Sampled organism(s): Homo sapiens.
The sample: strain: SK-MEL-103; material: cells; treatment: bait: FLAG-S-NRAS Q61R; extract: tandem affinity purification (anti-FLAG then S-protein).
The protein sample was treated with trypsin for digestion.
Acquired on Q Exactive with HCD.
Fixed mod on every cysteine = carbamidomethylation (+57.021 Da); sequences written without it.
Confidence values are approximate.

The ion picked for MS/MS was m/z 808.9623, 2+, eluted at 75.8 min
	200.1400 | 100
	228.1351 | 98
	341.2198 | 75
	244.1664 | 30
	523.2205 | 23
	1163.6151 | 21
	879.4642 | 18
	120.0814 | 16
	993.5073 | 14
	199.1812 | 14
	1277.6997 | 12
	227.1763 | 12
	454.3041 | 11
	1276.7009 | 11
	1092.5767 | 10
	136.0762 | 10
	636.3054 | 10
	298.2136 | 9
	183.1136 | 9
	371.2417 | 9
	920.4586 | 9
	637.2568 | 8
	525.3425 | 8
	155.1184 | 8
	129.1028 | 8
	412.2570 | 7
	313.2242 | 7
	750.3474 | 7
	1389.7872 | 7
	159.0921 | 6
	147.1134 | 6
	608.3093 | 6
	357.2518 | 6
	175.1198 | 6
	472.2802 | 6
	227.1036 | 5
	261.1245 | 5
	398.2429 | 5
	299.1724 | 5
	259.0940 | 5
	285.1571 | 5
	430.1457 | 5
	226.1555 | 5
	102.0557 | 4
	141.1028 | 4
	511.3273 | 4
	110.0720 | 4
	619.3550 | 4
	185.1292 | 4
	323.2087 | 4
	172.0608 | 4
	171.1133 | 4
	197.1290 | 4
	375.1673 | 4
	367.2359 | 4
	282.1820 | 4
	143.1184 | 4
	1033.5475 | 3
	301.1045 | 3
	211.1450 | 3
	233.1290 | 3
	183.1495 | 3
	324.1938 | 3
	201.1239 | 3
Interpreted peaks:
  147.11 y1 +K
  244.17 y2 +P
  357.25 y3 +I
  472.28 y4 +D
  879.46 y7 +PYF
  993.51 y8 +N
  1092.58 y9 +V
  1163.62 y10 +A
  1276.70 y11 +I
  1389.79 y12 +L
  228.14 b2 +NI
  341.22 b3 +L
  454.30 b4 +I
  525.34 b5 +A
  129.10 y1-H2O
  226.16 y2-H2O
  323.21 b3-H2O
  324.19 b3-NH3
  200.14 a2
  313.22 a3
  143.12 internal AV-CO
  171.11 internal AV
  183.15 internal IP-CO
  185.13 internal IA
  199.18 internal IL-CO
  211.15 internal IP
  227.18 internal IL
  233.13 internal PY-CO
  261.12 internal PY
  285.16 internal AVN
  298.21 internal LIA
  375.17 internal NPY
  398.24 internal IAVN
  523.22 internal PYFD
  636.31 internal PYFDI
  120.08 F immonium
  136.08 Y immonium
  1277.70 y11 isotope
Likeliest peptide: NILIAVNPYFDIPK
Posterior probability: 99%
Molecular formula: C78H121N17O20 | Monoisotopic mass: 1615.8974 Da | Error: +7.8 ppm | Backbone bonds with an ion: 10 of 13 | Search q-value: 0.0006 | Neutral mass: 1615.910 Da | Residues the ladder does not order: N1-I2, P8-F10